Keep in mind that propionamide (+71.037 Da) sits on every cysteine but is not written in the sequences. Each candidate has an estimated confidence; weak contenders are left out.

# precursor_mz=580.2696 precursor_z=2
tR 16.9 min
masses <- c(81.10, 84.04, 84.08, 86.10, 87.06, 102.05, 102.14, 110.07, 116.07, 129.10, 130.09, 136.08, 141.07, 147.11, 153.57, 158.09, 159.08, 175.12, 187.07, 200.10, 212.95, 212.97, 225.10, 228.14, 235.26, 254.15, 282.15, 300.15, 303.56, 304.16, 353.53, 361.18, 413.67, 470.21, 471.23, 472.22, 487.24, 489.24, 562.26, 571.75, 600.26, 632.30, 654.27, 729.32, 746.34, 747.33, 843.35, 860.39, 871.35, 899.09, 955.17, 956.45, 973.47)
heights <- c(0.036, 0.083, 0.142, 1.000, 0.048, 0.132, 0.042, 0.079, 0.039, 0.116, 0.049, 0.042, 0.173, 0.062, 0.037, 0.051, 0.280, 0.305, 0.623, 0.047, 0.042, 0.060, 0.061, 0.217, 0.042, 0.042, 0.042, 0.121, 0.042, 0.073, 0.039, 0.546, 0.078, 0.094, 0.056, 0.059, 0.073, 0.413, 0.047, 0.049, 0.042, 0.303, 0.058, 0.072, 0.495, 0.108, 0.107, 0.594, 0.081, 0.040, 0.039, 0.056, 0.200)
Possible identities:
1. GELNNE(me)QGER [fairly confident]
Modifications: methylation on E6
Formula: C45H74N16O20
Monoisotopic mass: 1158.5265 Da
Bond coverage: 8 of 9
From protein: Sodium/potassium-transporting ATPase subunit beta (ATP1B1, G3MWR4)
Measured neutral mass: 1158.525 Da
Fragment matches:
86.10: L/I immonium
187.07: b(2)
860.39: y(7)
361.18: y(3)
746.34: y(6)
489.24: y(4)
175.12: y(1)
632.30: y(5)
159.08: a(2)
228.14: internal LN
973.47: y(8)
102.05: E immonium
300.15: b(3)
84.04: E-H2O immonium
487.24: y(8)^2
304.16: y(2)
729.32: y(6)-NH3
472.22: y(4)-NH3
654.27: b(6)-NH3
956.45: y(8)-NH3
471.23: y(4)-H2O
158.09: y(1)-NH3
87.06: N immonium
282.15: b(3)-H2O

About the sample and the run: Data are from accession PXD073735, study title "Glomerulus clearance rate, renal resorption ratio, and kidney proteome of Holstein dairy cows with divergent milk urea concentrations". Biological source: Bos taurus. Recorded for this sample: strain: German Holstein; material: kidney cortex and medulla; medium: total mixed ration, 15% crude protein. The sample was digested using trypsin. The instrument used was Q Exactive HF.